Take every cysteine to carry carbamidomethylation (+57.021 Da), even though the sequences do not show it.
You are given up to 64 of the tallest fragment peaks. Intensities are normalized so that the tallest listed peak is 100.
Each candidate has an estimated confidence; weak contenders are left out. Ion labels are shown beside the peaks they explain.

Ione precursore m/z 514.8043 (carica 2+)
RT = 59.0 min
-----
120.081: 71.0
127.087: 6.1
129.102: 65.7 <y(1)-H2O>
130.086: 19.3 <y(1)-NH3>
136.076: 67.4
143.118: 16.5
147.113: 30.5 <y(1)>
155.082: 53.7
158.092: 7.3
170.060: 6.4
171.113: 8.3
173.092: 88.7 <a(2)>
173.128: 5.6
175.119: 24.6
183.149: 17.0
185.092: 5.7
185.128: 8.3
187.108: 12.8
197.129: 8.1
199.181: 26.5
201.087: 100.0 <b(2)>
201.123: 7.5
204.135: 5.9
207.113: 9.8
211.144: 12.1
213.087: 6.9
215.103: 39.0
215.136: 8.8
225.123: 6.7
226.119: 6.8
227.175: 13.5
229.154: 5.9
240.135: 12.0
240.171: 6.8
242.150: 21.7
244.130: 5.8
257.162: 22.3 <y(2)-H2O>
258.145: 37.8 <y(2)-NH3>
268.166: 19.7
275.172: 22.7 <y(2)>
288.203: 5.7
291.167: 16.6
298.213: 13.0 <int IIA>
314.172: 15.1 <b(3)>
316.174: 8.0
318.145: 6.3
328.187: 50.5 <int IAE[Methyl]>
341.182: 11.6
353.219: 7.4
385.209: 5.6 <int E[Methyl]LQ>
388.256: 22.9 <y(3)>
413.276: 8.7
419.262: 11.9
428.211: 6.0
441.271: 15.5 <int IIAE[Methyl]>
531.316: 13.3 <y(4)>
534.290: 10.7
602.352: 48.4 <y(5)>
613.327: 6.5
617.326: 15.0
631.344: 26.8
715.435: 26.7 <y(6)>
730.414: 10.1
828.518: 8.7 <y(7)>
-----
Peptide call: AEIIAE[Methyl]LQK
Certainty: 90%
Modifications: methylation on E6; Calculated monoisotopic mass: 1027.5914 Da; Precursor error: +2.6 ppm; Cleavages seen: 7 of 8; Organism: Treponema denticola; Neutral mass: 1027.594 Da; Residues whose order the peaks leave open: A1-E2

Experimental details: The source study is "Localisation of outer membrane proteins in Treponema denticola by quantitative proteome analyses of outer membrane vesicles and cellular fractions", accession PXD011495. Species sampled: Treponema denticola ATCC 35405. Experimental condition: strain: ATCC 35405. The digesting enzyme was trypsin. Setup: Q Exactive, HCD.